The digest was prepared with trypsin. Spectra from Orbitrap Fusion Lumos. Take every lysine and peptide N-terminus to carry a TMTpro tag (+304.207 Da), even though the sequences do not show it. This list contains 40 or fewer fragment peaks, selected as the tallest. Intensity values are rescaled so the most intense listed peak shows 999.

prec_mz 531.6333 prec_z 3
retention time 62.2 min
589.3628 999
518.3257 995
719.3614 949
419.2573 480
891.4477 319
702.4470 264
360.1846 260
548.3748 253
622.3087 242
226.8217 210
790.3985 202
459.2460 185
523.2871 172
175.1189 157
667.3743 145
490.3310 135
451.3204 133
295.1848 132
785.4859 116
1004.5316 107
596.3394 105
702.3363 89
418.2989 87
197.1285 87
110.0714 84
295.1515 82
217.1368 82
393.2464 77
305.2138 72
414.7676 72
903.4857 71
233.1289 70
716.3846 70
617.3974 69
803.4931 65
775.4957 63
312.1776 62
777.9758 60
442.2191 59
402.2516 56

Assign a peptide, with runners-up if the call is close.
NVALTAPYFHR, almost certain, 99%

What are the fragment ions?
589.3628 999 b3
518.3257 995 b2
719.3614 949 y5
419.2573 480 b1
891.4477 319 y7
702.4470 264 b4
360.1846 260 y5++
548.3748 253 unassigned
622.3087 242 y4
226.8217 210 unassigned
790.3985 202 y6
459.2460 185 y3
523.2871 172 unassigned
175.1189 157 y1
667.3743 145 unassigned
490.3310 135 a2
451.3204 133 unassigned
295.1848 132 unassigned
785.4859 116 b5-H2O
1004.5316 107 y8
596.3394 105 unassigned
702.3363 89 y5-NH3
418.2989 87 unassigned
197.1285 87 unassigned
110.0714 84 immonium H
295.1515 82 y2-NH3
217.1368 82 unassigned
393.2464 77 unassigned
305.2138 72 cleaved tag
414.7676 72 unassigned
903.4857 71 unassigned
233.1289 70 unassigned
716.3846 70 unassigned
617.3974 69 unassigned
803.4931 65 b5
775.4957 63 a5
312.1776 62 y2
777.9758 60 unassigned
442.2191 59 y3-NH3
402.2516 56 unassigned

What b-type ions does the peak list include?
b1, b2, b3, b4 and b5.

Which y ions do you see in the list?
y1, y2, y3, y4, y5, y6, y7 and y8.

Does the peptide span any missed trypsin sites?
Missed sites: 0.